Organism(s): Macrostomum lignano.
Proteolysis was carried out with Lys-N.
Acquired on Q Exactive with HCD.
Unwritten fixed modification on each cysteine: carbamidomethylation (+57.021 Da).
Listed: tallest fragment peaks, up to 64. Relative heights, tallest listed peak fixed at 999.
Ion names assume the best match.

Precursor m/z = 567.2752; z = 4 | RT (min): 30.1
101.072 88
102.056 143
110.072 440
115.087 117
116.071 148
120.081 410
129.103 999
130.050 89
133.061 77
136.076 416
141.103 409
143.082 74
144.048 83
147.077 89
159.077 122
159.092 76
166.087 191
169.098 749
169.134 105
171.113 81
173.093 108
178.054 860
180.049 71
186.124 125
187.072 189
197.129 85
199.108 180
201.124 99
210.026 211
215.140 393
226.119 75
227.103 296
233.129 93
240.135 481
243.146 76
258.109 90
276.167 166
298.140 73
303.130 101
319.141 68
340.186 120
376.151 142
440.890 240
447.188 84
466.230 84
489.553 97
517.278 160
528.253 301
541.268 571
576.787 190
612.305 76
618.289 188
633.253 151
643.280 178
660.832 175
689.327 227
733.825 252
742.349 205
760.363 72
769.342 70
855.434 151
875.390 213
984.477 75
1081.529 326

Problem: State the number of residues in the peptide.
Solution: Peptide length = 21 residues.

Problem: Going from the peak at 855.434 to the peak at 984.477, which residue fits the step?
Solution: The spacing of 129.043 matches glutamate (E), whose residue mass is 129.043.

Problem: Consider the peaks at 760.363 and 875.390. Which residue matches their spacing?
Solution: Gap: 115.027 | Match: aspartate (D) | Residue mass: 115.027

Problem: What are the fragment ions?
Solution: 102.056 = y1-18; 110.072 = immonium H; 136.076 = immonium Y; 226.119 = b2-17; 240.135 = internal APA; 243.146 = b2; 258.109 = internal DAA; 276.167 = y2; 298.140 = internal APE; 340.186 = internal PEI; 376.151 = internal PYD; 440.890 = y12^3; 447.188 = internal PYDA; 466.230 = internal PAAPE; 528.253 = y4; 541.268 = y9^2; 576.787 = y10^2; 612.305 = y11^2; 618.289 = b5; 633.253 = internal PYDAAD; 643.280 = y5; 660.832 = y12^2; 689.327 = b6; 742.349 = y6; 760.363 = b7; 855.434 = y7; 875.390 = b8; 984.477 = y8; 1081.529 = y9

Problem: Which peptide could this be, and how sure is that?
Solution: KNPYDAADAPAAPEIVDHDRT (high)

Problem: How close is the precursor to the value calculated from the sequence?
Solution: m/z calculated: 567.2738. Resulting error: +2.4 ppm.

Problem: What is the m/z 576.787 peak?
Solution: The annotation at m/z 576.787 is y10^2, which stands for the last 10 residues (APEIVDHDRT), charge 2+.

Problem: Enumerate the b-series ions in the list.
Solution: b2, b5, b6, b7 and b8.